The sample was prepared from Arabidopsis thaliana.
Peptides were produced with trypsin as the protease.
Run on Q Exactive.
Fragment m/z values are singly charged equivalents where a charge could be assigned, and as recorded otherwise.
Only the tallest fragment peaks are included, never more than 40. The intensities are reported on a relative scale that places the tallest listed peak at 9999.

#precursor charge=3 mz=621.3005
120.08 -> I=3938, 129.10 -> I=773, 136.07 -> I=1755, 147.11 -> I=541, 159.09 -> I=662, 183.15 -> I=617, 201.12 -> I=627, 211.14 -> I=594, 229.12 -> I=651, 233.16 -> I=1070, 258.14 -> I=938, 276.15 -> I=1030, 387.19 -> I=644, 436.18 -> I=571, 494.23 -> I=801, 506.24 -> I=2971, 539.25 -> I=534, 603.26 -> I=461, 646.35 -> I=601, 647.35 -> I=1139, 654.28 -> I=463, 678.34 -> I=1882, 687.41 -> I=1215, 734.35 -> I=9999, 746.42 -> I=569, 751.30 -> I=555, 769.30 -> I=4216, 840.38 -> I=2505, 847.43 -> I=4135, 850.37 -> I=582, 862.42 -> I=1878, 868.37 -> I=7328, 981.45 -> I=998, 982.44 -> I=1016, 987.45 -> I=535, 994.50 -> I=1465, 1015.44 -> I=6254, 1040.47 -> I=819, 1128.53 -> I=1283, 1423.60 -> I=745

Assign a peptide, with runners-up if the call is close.
SSLNHDDVFILDTEEK (firm)

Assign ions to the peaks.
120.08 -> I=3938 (immonium F), 129.10 -> I=773 (y_1-H2O), 136.07 -> I=1755 (?), 147.11 -> I=541 (y_1), 159.09 -> I=662 (?), 183.15 -> I=617 (?), 201.12 -> I=627 (SL internal), 211.14 -> I=594 (?), 229.12 -> I=651 (LD internal), 233.16 -> I=1070 (?), 258.14 -> I=938 (y_2-H2O), 276.15 -> I=1030 (y_2), 387.19 -> I=644 (y_3-H2O), 436.18 -> I=571 (?), 494.23 -> I=801 (?), 506.24 -> I=2971 (y_4), 539.25 -> I=534 (b_5), 603.26 -> I=461 (y_5-H2O), 646.35 -> I=601 (?), 647.35 -> I=1139 (?), 654.28 -> I=463 (b_6), 678.34 -> I=1882 (?), 687.41 -> I=1215 (?), 734.35 -> I=9999 (y_6), 746.42 -> I=569 (?), 751.30 -> I=555 (b_7-H2O), 769.30 -> I=4216 (b_7), 840.38 -> I=2505 (a_8), 847.43 -> I=4135 (y_7), 850.37 -> I=582 (b_8-H2O), 862.42 -> I=1878 (?), 868.37 -> I=7328 (b_8), 981.45 -> I=998 (?), 982.44 -> I=1016 (?), 987.45 -> I=535 (a_9), 994.50 -> I=1465 (y_8), 1015.44 -> I=6254 (b_9), 1040.47 -> I=819 (?), 1128.53 -> I=1283 (b_10), 1423.60 -> I=745 (?)

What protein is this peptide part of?
Villin-2 (VLN2, O81644), residues 158 to 173 (other genes whose proteins hold it: 4).